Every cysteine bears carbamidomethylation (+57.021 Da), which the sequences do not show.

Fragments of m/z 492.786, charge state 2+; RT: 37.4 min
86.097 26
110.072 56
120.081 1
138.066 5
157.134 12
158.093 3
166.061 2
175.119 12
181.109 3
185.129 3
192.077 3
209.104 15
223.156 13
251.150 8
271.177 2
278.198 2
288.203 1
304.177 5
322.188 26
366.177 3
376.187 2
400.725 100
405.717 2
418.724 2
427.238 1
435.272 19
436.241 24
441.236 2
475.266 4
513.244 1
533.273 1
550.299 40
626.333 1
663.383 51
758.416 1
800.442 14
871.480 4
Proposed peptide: LAHIDFLR
Probability: 0.99
Modifications: none; Bonds covered: 7 of 7; Protein match: Large ribosomal subunit protein bL25 (rplY, Q7N352); Species: Photorhabdus laumondii; Measured neutral mass: 983.557 Da
Annotated peaks: 175.12 y1 | 288.20 y2 | 663.38 y5 | 800.44 y6 | 400.73 y6^2 | 871.48 y7 | 436.24 y7^2 | 185.13 b2 | 322.19 b3 | 435.27 b4 | 550.30 b5 | 158.09 y1-NH3 | 271.18 y2-NH3 | 533.27 y4-NH3 | 427.24 y7-H2O^2 | 304.18 b3-H2O | 157.13 a2 | 181.11 internal-AH-CO | 209.10 internal-AH | 223.16 internal-HI-CO | 251.15 internal-HI | 366.18 internal-HID | 376.19 internal-IDF | 513.24 internal-HIDF | 86.10 L/I immonium | 110.07 H immonium | 120.08 F immonium

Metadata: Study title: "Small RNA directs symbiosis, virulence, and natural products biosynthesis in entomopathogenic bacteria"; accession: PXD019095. Sample species: Photorhabdus laumondii. Proteins were digested with trypsin. MS used: Q Exactive.